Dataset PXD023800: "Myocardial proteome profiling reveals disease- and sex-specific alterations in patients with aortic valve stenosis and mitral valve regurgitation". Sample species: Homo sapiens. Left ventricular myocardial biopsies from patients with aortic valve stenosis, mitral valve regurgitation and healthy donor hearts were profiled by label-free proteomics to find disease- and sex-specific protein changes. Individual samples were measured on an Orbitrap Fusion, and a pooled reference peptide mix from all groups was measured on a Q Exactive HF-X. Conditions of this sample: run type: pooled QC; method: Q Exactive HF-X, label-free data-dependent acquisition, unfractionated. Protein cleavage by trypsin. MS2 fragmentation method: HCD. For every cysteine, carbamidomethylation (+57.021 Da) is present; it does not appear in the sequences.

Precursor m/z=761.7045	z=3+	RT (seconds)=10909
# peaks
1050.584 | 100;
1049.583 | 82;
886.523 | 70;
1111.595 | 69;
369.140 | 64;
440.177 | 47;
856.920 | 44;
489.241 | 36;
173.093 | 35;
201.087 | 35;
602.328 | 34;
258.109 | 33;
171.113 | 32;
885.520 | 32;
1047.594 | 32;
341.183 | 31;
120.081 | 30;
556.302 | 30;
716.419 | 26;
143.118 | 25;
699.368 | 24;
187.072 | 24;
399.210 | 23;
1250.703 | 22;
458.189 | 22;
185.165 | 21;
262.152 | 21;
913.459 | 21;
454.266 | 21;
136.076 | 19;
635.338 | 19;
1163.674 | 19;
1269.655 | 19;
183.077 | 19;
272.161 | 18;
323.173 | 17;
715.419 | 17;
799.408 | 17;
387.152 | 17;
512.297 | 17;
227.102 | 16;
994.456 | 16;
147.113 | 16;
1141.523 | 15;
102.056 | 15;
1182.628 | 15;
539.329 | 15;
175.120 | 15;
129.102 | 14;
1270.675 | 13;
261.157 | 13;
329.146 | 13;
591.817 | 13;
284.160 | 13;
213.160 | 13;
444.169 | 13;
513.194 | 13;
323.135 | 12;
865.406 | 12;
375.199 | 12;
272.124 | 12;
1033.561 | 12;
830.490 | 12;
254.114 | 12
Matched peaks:
y1 +R: 175.120
y2 +S: 262.152
y3 +H: 399.210
y4 +L: 512.297
y9: 1111.595
y9^2: 556.302
y10 +A: 1182.628
y10^2: 591.817
y11 +S: 1269.655
y11^2: 635.338
y13^2 +GA: 699.368
y15^2 +AE: 799.408
y16^2 +D: 856.920
y17^2 +I: 913.459
b2 +EA: 201.087
b3 +A: 272.124
b4 +D: 387.152
b5 +A: 458.189
y9-CH4SO: 1047.594
b2-H2O: 183.077
b3-H2O: 254.114
b4-H2O: 369.140
b5-H2O: 440.177
a1: 102.056
a2: 173.093
int AAD: 258.109
int AADA: 329.146
Ranked matches:
#1 EAADAIDAEGASAPLM[+15.9949]ELLHSR (high, 99%)
Molecular formula: C95H155N27O36S
Species: Homo sapiens
Precursor neutral mass: 2282.092 Da
Residues the ladder does not order: E1-A2, A8-E9, G10-A11, P14-L18